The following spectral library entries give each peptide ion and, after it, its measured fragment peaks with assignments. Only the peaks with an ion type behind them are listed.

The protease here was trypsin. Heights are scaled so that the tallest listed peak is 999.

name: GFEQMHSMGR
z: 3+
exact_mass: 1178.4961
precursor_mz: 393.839
peaks:
- [84.0450, 109, "immonium E-H2O"]
- [102.0557, 20, "immonium E"]
- [104.0533, 25, "immonium M"]
- [110.0718, 281, "immonium H"]
- [120.0811, 999, "immonium F"]
- [175.1185, 45, "y(1)"]
- [177.1025, 477, "a(2)"]
- [232.1408, 35, "y(2)"]
- [240.0981, 36, "internal EQ-H2O"]
- [258.1076, 37, "internal EQ"]
- [294.1388, 47, "y(5)++"]
- [363.1823, 35, "y(3)"]
- [415.1731, 33, "y(7)-NH3++"]
- [450.2150, 224, "y(4)"]
- [479.2061, 92, "y(8)-H2O++"]
- [587.2736, 136, "y(5)"]
- [718.3130, 36, "y(6)"]
Estimated probability: 99%